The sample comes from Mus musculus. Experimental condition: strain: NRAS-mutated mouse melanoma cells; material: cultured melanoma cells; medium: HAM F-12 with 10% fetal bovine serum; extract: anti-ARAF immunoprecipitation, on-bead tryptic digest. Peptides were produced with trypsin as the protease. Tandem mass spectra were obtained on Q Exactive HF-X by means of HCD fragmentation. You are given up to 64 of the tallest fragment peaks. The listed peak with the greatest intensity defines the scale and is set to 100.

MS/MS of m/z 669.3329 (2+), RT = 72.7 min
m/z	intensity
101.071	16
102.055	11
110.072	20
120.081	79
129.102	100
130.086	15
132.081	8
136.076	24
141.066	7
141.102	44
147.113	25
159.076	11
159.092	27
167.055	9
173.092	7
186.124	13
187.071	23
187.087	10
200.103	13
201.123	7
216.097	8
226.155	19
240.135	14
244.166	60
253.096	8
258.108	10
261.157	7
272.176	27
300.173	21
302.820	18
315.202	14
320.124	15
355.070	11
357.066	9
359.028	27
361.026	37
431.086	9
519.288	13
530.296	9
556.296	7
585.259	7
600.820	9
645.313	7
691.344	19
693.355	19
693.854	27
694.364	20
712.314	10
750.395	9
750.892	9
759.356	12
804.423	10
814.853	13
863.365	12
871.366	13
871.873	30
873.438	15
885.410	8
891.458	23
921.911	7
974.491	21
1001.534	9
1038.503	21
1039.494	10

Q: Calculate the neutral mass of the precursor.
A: First m/z − 1.00728, then × 2: 1336.651 Da.

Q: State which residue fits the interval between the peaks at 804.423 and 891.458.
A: The spacing comes out at 87.035. That corresponds to serine (S), residue mass 87.032.

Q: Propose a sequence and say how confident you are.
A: LWM(+15.99)SLGDSWVK
Chance of being right: 0.99

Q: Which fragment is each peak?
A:
129.10: y(1)-H2O
130.09: y(1)-NH3
147.11: y(1)
159.09: imm(W)
272.18: a(2)
300.17: b(2)
519.29: y(4)
691.34: y(6)
804.42: y(7)
873.44: y(8)-H2O
891.46: y(8)
974.49: y(9)-CH4SO
1038.50: y(9)

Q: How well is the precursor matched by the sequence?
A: The deviation from the calculated m/z of 669.3316 is +2.0 ppm.

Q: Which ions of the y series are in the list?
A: y1, y4, y6, y7, y8 and y9.